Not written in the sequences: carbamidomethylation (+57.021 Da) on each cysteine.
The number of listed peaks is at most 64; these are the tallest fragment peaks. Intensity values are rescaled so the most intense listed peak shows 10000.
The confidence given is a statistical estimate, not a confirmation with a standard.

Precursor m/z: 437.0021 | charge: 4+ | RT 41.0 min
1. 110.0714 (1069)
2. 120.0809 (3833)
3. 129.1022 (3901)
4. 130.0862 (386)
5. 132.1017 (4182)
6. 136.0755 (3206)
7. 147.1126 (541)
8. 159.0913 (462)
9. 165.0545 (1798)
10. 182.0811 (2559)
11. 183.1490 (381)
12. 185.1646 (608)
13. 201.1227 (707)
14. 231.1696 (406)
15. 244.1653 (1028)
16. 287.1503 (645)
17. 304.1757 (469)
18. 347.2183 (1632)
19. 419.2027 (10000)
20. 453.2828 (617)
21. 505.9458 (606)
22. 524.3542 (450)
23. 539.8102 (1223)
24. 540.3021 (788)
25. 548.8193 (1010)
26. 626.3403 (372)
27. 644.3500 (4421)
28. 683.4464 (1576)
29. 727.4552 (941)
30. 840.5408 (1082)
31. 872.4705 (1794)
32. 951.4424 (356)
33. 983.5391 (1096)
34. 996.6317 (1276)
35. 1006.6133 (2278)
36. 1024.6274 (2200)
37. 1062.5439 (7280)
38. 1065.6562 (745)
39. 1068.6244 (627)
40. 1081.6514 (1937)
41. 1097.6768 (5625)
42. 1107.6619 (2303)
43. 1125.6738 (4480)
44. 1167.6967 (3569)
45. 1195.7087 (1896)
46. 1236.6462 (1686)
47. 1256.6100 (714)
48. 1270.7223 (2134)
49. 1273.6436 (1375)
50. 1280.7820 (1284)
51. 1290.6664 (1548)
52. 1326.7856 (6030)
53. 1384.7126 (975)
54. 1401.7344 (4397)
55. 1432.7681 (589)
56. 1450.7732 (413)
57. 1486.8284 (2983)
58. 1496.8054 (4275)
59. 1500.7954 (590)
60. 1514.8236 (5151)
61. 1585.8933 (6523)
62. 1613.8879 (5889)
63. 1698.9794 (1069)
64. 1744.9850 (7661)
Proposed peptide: FRDPFRKDPNKLVL
Conf.: 99%
Lower-ranked matches: none
Molecular formula: C81H129N23O20
Theoretical neutral mass: 1743.9784 Da
Error: +0.5 ppm
Intensity explained: 55%
Bond coverage: 7 of 13
From protein: Glutamine synthetase (Glul, P15105)
Location: 85-98
Taxon: Mus musculus
Observed mass: 1743.979 Da
Peak assignments: 120.08: F immonium; 132.10: y_1; 231.17: y_2; 287.15: b_2-NH3; 304.18: b_2; 419.20: b_3; 453.28: int(PNKL); 644.35: int(PFRKD); 683.45: y_6; 1062.54: b_8; 1256.61: b_10-NH3; 1273.64: b_10; 1326.79: y_11; 1384.71: b_11-NH3; 1401.73: b_11; 1486.83: a_12; 1496.81: b_12-H2O; 1514.82: b_12; 1585.89: a_13; 1613.89: b_13; 1744.99: parent

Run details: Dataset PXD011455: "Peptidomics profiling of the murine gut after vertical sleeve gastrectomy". This sample is of Mus musculus origin. Conditions of this sample: extract: 80% acetonitrile supernatant, HLB solid phase extraction, reduced and alkylated peptides. Prep note: protease digestion skipped. The peptides were measured on Q Exactive.